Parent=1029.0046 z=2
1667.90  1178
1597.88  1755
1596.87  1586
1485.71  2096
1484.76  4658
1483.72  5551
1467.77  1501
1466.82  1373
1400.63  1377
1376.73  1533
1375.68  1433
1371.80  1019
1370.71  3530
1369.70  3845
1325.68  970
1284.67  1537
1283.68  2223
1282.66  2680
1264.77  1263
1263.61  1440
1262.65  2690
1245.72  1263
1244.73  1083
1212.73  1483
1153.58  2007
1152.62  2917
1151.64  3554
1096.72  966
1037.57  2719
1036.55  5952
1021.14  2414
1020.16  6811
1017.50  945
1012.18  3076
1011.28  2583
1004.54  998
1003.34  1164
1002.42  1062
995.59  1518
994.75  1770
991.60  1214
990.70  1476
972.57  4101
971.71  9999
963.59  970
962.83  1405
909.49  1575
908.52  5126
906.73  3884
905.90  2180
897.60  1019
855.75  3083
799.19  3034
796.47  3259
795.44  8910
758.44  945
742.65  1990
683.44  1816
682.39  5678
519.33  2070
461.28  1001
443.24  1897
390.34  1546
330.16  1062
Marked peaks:
- 390.34: y3 +SQR
- 519.33: y4 +E
- 682.39: y5 +Y
- 795.44: y6 +L
- 908.52: y7 +I
- 1036.55: y8 +K
- 1151.64: y9 +D
- 1282.66: y10 +M
- 1369.70: y11 +S
- 1483.72: y12 +N
- 742.65: y12++
- 1596.87: y13 +L
- 799.19: y13++
- 855.75: y14++ +L
- 971.71: y16++ +MT
- 461.28: b4
- 1262.65: b11
- 1375.68: b12 +L
- 1667.90: b14 +YE
- 330.16: b3-H2O
- 443.24: b4-H2O
- 758.44: b7-NH3
- 1020.16: precursor-H2O++
- 683.44: y5 isotope
- 796.47: y6 isotope
- 909.49: y7 isotope
- 1037.57: y8 isotope
- 1152.62: y9 isotope
- 1263.61: b11 isotope
- 1283.68: y10 isotope
- 1370.71: y11 isotope
- 1376.73: b12 isotope
- 1484.76: y12 isotope
- 1597.88: y13 isotope
Top candidate: DMTLLNSMDKILYESQR, 99%
Mods: none | Chemical formula: C87H145N23O30S2 | Calculated monoisotopic mass: 2055.9969 Da | Explained intensity: 69% | Backbone bonds with an ion: 13 of 16 | Neutral mass: 2055.995 Da

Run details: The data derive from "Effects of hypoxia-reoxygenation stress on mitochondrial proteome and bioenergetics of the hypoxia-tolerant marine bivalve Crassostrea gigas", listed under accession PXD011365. Biological source: Magallana gigas. Sample conditions: material: gill mitochondria; extract: phosphoprotein-enriched mitochondrial proteins. The digestion used trypsin. Low-resolution MS/MS; allow 0.5 m/z on fragment masses.